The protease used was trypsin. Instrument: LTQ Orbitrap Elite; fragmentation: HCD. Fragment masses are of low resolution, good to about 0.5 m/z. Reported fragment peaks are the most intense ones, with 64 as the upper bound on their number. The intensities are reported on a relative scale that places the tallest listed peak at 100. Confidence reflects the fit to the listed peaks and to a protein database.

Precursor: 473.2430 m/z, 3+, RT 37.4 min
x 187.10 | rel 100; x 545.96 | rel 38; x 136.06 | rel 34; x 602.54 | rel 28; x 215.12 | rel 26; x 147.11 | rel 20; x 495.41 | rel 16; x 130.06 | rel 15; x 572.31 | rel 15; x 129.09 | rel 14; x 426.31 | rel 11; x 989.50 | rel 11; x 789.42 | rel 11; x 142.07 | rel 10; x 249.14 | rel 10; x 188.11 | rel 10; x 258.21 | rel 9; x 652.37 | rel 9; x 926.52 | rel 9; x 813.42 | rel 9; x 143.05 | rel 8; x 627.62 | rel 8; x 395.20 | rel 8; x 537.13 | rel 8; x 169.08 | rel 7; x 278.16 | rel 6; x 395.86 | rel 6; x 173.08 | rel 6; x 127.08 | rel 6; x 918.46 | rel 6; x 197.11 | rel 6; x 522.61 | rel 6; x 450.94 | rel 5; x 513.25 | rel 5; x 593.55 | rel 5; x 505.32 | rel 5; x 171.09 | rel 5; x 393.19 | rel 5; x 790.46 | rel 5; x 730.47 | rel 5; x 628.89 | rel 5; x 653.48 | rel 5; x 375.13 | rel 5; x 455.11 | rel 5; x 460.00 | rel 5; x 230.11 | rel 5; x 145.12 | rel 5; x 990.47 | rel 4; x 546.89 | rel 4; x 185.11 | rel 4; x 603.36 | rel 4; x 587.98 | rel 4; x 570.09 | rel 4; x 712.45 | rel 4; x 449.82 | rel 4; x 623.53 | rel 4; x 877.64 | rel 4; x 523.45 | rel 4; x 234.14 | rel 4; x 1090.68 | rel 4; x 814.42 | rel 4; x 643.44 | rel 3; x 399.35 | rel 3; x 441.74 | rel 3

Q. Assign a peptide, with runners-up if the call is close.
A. DVITAEHFNLMK
ID confidence: confident

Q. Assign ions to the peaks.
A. y(1)-H2O = 129.09, y(1)-NH3 = 130.06, y(1) = 147.11, a(2) = 187.10, b(2)-H2O = 197.11, b(2) = 215.12, y(2) = 278.16, y(6)^2 = 395.20, y(8)^2 = 495.41, y(4) = 505.32, y(9)^2 = 545.96, y(10)^2 = 602.54, b(11)-H2O^2 or b(11)-NH3^2 = 627.62, y(5) = 652.37, y(5) iso1 = 653.48, y(6) = 789.42, y(6) iso1 = 790.46, y(7) = 918.46, y(8) = 989.50, y(8) iso1 = 990.47, y(9) = 1090.68

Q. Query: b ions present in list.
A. b2.

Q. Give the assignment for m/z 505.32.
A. m/z 505.32: y(4), the last 4 residues (NLMK), charge 1+.